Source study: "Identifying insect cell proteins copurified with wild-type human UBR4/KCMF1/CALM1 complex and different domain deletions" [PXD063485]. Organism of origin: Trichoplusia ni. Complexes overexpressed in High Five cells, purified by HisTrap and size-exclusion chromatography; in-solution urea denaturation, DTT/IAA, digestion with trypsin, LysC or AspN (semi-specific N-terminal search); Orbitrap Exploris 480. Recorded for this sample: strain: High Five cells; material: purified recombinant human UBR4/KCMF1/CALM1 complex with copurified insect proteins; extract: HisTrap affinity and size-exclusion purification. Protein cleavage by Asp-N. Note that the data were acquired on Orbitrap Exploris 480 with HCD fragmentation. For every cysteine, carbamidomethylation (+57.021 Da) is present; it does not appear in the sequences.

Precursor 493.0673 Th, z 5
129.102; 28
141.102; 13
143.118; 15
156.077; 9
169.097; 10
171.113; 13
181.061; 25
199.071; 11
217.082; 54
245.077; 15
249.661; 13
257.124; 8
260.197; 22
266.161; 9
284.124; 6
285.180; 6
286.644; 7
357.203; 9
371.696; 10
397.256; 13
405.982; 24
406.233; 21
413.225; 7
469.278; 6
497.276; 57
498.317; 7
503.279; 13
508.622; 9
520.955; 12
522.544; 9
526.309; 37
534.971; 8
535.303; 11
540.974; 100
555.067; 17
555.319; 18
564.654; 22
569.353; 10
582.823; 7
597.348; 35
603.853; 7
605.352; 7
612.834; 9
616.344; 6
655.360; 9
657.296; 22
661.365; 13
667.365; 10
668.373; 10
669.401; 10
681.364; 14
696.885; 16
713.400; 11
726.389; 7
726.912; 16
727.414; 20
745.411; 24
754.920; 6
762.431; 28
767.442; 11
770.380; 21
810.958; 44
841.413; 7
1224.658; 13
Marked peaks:
ion	m/z
a2	217.082
b2	245.077
y2	260.197
PAD internal	284.124
y3	397.256
y13^3	508.622
y14^3	540.974
y15^3	564.654
y10^2	605.352
b7	657.296
y11^2	669.401
y12^2	726.912
y12^2 iso1	727.414
y13^2	762.431
b8	770.380
y14^2	810.958
b9	841.413
Putative peptide: DEARGAGLAPADKTRLEALEHKL 0.90
Mods: none; Elemental formula: C105H177N33O35; Matched intensity: 39%; Bond coverage: 10 of 22; Protein match: Enhancer of mRNA-decapping protein 4 isoform X1 (LOC113501101, A0A7E5WB31); Protein positions: 913-935; Protein's organism: Trichoplusia ni; Stretches of unproven order: D1-E2, A3-G7, T14-E20, K22-L23